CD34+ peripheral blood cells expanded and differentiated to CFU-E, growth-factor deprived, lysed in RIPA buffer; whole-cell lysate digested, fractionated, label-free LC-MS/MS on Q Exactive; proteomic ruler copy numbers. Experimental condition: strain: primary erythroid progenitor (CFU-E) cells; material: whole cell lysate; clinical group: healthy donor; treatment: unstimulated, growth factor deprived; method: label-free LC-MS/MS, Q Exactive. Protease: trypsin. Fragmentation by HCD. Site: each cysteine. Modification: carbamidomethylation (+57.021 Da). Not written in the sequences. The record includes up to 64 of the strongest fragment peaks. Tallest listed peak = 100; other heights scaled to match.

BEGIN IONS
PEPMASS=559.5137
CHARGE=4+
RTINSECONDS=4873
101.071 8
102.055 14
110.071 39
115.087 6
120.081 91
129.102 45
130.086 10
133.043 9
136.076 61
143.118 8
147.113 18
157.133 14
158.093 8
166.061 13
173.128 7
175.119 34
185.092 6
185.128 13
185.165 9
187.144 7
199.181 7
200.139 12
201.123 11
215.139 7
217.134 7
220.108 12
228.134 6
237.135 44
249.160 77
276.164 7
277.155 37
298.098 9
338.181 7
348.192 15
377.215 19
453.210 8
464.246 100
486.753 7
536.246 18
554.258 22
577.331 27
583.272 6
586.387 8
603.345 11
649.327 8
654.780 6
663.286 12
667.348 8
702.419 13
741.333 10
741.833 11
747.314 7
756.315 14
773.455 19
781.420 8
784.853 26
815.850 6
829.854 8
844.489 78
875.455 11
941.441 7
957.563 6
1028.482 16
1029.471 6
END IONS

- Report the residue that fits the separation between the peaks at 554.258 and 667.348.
  The residue matching the gap of 113.090 is leucine or isoleucine (L/I), residue mass 113.084.

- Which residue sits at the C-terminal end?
  R (arginine).

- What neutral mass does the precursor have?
  A neutral mass of 2234.026 Da follows from (m/z − 1.00728) × 4.

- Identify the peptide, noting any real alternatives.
  VHTDTLSGVCHSCGFISTTR
Probability correct: 99%

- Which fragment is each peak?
  464.246 -> y4 | 120.081 -> imm F | 237.135 -> b2 | 110.071 -> imm H | 175.119 -> y1 | 577.331 -> y5 | 784.853 -> y14²⁺ | 554.258 -> b5 | 377.215 -> y3 | 536.246 -> b5-H2O | 1028.482 -> y9 | 348.192 -> internal FIS | 756.315 -> b14²⁺ | 663.286 -> y11²⁺ | 201.123 -> internal LS | 741.833 -> y13²⁺ isotope | 741.333 -> y13²⁺ | 133.043 -> imm C(cam) | 298.098 -> internal CH | 453.210 -> b4 | 649.327 -> b6-H2O | 667.348 -> b6 | 781.420 -> y7 | 829.854 -> b15²⁺ | 158.093 -> y1-NH3 | 338.181 -> b3 | 276.164 -> y2 | 187.144 -> internal TL-CO | 941.441 -> y8 | 173.128 -> internal LS-CO | 215.139 -> internal TL | 747.314 -> b14-H2O²⁺ | 583.272 -> y10²⁺ | 654.780 -> y11-NH3²⁺

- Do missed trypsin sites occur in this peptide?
  No site was missed.